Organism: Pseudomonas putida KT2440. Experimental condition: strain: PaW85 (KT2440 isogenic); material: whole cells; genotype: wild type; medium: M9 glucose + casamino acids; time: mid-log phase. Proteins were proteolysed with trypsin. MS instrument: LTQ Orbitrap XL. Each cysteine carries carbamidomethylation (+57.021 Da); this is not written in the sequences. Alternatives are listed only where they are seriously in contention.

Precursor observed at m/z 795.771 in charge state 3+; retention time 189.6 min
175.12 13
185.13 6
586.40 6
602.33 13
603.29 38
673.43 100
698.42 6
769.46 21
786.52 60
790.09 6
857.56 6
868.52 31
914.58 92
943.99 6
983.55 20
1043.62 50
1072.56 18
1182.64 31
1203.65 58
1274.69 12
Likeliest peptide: KLGTVAQAVDQACEGAISAVLKR (almost certain, 99%)
PTMs: only the fixed ones | Chemical formula: C101H177N31O33S | Monoisotopic mass: 2384.2846 Da | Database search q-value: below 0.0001 | Organism: Pseudomonas putida | Precursor neutral mass: 2384.291 Da
Annotated peaks: y6 = 673.43 | y9 = 914.58 | y7 = 786.52 | y11 = 1203.65 | y10 = 1043.62 | b9 = 868.52 | b12 = 1182.64 | b8 = 769.46 | b10 = 983.55 | y21²⁺ = 1072.56 | y11²⁺ = 602.33 | y1 = 175.12 | y12 = 1274.69 | y8 = 857.56 | y5 = 586.40 | precursor-NH3³⁺ = 790.09 | y18²⁺ = 943.99 | b7 = 698.42 | internal-AI = 185.13